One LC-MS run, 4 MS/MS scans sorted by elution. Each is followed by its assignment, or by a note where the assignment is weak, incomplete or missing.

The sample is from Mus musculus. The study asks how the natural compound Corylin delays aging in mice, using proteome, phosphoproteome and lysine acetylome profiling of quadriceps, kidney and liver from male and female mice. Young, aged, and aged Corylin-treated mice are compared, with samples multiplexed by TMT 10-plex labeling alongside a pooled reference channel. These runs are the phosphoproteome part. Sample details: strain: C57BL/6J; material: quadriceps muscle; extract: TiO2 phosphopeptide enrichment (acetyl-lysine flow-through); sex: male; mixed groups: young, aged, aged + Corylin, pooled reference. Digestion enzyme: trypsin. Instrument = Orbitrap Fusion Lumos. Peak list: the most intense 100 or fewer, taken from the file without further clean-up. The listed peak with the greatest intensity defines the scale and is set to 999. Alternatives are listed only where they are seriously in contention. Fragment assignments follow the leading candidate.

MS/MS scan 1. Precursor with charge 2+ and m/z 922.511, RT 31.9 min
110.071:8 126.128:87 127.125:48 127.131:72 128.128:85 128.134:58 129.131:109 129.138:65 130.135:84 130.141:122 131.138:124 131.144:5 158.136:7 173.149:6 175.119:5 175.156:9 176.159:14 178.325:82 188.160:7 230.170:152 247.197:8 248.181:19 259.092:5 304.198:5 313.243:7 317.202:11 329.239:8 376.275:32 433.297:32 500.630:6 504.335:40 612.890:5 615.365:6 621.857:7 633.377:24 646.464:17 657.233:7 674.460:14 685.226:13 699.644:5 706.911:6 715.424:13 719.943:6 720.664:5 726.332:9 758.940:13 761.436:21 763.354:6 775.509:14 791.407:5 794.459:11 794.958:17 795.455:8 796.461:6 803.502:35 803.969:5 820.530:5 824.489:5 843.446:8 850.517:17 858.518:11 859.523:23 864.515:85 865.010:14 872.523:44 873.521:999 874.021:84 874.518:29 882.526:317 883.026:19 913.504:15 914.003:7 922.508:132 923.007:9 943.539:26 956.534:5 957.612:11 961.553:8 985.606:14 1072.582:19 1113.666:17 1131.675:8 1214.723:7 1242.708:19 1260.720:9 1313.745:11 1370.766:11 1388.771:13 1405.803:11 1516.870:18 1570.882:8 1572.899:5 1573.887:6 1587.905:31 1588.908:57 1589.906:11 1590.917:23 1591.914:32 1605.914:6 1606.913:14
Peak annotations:
376.275  y1+
433.297  y2+
504.335  y3+
633.377  y4+
761.436  y5+
317.202  b1+
674.460  b2+
803.502  b3+
615.365  y4-H2O+
943.539  y7-H3PO4+
1072.582  y8-H3PO4+
715.424  y9-H3PO4++
872.523  b4-H3PO4+
985.606  b5-H3PO4+
1113.666  b6-H3PO4+
1242.708  b7-H3PO4+
621.857  b7-H3PO4++
1313.745  b8-H3PO4+
1370.766  b9-H3PO4+
646.464  a2+
775.509  a3+
873.521  parent-H3PO4++
913.504  parent-H2O++
922.508  parent++
230.170  whole tag
126.128  reporter
127.125  reporter
127.131  reporter
128.128  reporter
128.134  reporter
129.131  reporter
129.138  reporter
130.135  reporter
130.141  reporter
131.138  reporter
131.144  reporter
874.021  parent-H3PO4++ isotope
874.518  parent-H3PO4++ 2nd isotope
914.003  parent-H2O++ isotope
923.007  parent++ isotope
Putative IDs:
1) (+229.16)-SK(+229.16)ES(+79.97)LQEAGK(+229.16)	0.99
Modified residues: a TMT 6/10/11-plex tag on the N-terminus, a TMT 6/10/11-plex tag on K2, phosphorylation on S4 and a TMT 6/10/11-plex tag on K10
Calculated mass: 1843.0061 Da
Backbone bonds with an ion: 8 of 9
Protein match: Monocarboxylate transporter 1 (Slc16a1, P53986)
Protein's organism: Mus musculus

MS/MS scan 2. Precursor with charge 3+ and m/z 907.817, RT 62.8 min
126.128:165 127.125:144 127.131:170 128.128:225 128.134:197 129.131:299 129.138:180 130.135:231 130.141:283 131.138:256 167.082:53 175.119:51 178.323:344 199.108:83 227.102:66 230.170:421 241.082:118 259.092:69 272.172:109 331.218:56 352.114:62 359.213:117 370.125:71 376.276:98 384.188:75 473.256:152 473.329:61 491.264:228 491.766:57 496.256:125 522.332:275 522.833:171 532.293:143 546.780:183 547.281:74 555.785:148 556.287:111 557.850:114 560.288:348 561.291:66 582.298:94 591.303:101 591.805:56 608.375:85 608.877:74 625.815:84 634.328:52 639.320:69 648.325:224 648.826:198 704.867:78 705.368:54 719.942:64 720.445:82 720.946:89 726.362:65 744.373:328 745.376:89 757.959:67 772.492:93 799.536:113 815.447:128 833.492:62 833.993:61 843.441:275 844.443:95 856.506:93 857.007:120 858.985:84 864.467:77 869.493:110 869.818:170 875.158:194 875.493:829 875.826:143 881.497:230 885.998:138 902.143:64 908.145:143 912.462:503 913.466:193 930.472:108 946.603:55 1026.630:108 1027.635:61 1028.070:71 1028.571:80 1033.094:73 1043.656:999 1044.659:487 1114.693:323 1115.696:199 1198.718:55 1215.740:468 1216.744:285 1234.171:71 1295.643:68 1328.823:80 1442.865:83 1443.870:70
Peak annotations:
175.119  y1+
272.172  y2+
799.536  y5+
946.603  y6+
1043.656  y7+
522.332  y7++
1114.693  y8+
557.850  y8++
1215.740  y9+
608.375  y9++
1328.823  y10+
1442.865  y11+
856.506  y14++
359.213  b1+
473.256  b2+
560.288  b3+
744.373  b5+
843.441  b6+
1026.630  y7-NH3+
1198.718  y9-NH3+
726.362  b5-H2O+
912.462  b7-H3PO4+
1295.643  b11-H3PO4+
331.218  a1+
532.293  a3+
815.447  a6+
875.158  parent-H3PO4+++
902.143  parent-NH3+++
199.108  int. PT
384.188  int. PTAN
772.492  int. PFGLK(+229.16)
230.170  whole tag
126.128  reporter
127.125  reporter
127.131  reporter
128.128  reporter
128.134  reporter
129.131  reporter
129.138  reporter
130.135  reporter
130.141  reporter
131.138  reporter
522.833  y7++ isotope
561.291  b3+ isotope
608.877  y9++ isotope
745.376  b5+ isotope
844.443  b6+ isotope
857.007  y14++ isotope
913.466  b7-H3PO4+ isotope
1027.635  y7-NH3+ isotope
1044.659  y7+ isotope
1115.696  y8+ isotope
1216.744  y9+ isotope
1443.870  y11+ isotope
Putative IDs:
1) (+229.16)-ENSPSVS(+79.97)PTANITAPFGLK(+229.16)PR	0.95
Modified residues: a TMT 6/10/11-plex tag on the N-terminus, phosphorylation on S7 and a TMT 6/10/11-plex tag on K19
Calculated mass: 2720.4304 Da
Backbone bonds with an ion: 15 of 20
Protein match: Leucine-rich repeat and calponin homology domain-containing protein 1 (Lrch1, P62046)
Protein's organism: Mus musculus

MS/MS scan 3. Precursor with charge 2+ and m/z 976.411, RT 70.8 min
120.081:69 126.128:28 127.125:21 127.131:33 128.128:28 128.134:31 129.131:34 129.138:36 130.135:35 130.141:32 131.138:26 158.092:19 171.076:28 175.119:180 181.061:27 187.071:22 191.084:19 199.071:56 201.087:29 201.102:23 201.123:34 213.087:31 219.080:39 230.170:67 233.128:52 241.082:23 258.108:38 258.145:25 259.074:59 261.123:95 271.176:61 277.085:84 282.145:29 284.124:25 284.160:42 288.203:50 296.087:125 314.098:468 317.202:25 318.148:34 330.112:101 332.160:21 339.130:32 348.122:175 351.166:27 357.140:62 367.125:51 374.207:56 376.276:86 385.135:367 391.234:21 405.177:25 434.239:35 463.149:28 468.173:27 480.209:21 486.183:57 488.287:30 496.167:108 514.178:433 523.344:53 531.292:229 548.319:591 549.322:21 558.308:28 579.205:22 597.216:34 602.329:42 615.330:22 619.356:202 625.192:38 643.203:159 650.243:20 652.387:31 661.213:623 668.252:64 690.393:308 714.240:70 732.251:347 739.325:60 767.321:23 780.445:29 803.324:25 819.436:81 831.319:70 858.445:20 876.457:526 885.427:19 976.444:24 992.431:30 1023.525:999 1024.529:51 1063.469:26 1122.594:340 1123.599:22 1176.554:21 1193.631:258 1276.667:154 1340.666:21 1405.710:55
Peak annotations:
175.119  y1+
288.203  y2+
548.319  y4+
619.356  y5+
690.393  y6+
819.436  y7+
876.457  y8+
1023.525  y9+
1122.594  y10+
1193.631  y11+
1340.666  y12+
158.092  y1-NH3+
271.176  y2-NH3+
434.239  y3-NH3+
531.292  y4-NH3+
602.329  y5-NH3+
858.445  y8-H2O+
1276.667  y12-CH4SO+
1405.710  y13-CH4SO+
199.071  b2-H3PO4+
314.098  b3-H3PO4+
385.135  b4-H3PO4+
514.178  b5-H3PO4+
661.213  b6-H3PO4+
732.251  b7-H3PO4+
831.319  b8-H3PO4+
187.071  int. DA
191.084  int. M(+15.99)A-CO
201.087  int. AE
219.080  int. M(+15.99)A
233.128  int. PY-CO
258.108  int. GEA
259.074  int. EM(+15.99)-H2O
261.123  int. PY
277.085  int. EM(+15.99)
318.148  int. M(+15.99)AV
330.112  int. AEM(+15.99)-H2O
332.160  int. APY
348.122  int. AEM(+15.99)
374.207  int. PYL
405.177  int. FGEA
463.149  int. DAEM(+15.99)
120.081  imm. F
126.128  reporter
127.125  reporter
127.131  reporter
128.128  reporter
128.134  reporter
129.131  reporter
129.138  reporter
130.135  reporter
130.141  reporter
131.138  reporter
549.322  y4+ isotope
1024.529  y9+ isotope
1123.599  y10+ isotope
Putative IDs:
1) (+42.01)-S(+79.97)SDAEM(+15.99)AVFGEAAPYLR	0.55
2) (+42.01)-SS(+79.97)DAEM(+15.99)AVFGEAAPYLR	0.45
Positional isomers that this scan does not fully resolve.

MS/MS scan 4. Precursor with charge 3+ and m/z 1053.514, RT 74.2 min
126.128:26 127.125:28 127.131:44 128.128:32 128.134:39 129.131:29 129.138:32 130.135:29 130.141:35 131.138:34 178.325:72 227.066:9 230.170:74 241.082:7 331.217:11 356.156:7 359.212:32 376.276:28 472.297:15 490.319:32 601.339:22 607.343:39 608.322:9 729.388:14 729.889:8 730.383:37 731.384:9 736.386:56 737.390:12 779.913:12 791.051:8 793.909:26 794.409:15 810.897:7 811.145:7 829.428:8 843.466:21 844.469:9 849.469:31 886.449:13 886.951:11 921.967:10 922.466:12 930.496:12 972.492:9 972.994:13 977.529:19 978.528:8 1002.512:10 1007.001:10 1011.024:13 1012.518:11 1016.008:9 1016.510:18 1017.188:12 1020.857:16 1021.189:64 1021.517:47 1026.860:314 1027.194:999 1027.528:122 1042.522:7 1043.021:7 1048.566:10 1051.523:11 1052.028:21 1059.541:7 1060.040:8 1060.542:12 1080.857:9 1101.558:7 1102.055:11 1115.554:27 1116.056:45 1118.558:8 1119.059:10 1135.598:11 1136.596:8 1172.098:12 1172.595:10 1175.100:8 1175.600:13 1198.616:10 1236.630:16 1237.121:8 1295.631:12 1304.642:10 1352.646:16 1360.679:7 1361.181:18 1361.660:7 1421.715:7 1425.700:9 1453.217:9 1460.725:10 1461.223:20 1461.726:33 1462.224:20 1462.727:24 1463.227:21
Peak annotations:
376.276  y1+
490.319  y2+
849.469  y5+
977.529  y6+
1048.566  y7+
1135.598  y8+
359.212  b1+
472.297  b2+
601.339  b3+
730.383  b4+
843.466  b5+
930.496  b6+
1059.541  b7+
608.322  b8++
729.388  b10++
793.909  b11++
829.428  b12++
886.449  b14++
921.967  b15++
1198.616  b8-NH3+
1007.001  b17-H3PO4++
1042.522  b18-H3PO4++
331.217  a1+
1020.857  parent-H3PO4+++
230.170  whole tag
126.128  reporter
127.125  reporter
127.131  reporter
128.128  reporter
128.134  reporter
129.131  reporter
129.138  reporter
130.135  reporter
130.141  reporter
131.138  reporter
729.889  b10++ isotope
731.384  b4+ isotope
794.409  b11++ isotope
844.469  b5+ isotope
886.951  b14++ isotope
922.466  b15++ isotope
978.528  y6+ isotope
1043.021  b18-H3PO4++ isotope
1136.596  y8+ isotope
Putative IDs:
1) (+229.16)-ELEEISERLEEAGGAT(+79.97)SAQVEMNK(+229.16)	0.85
2) (+229.16)-ELEEISERLEEAGGATS(+79.97)AQVEMNK(+229.16)	0.10
Positional isomers that this scan does not fully resolve.
Modified residues: a TMT 6/10/11-plex tag on the N-terminus, phosphorylation on T16 and a TMT 6/10/11-plex tag on K24
Calculated mass: 3157.5256 Da
Backbone bonds with an ion: 19 of 23
Protein match: Myosin-8 (Myh8, P13542)
Protein's organism: Mus musculus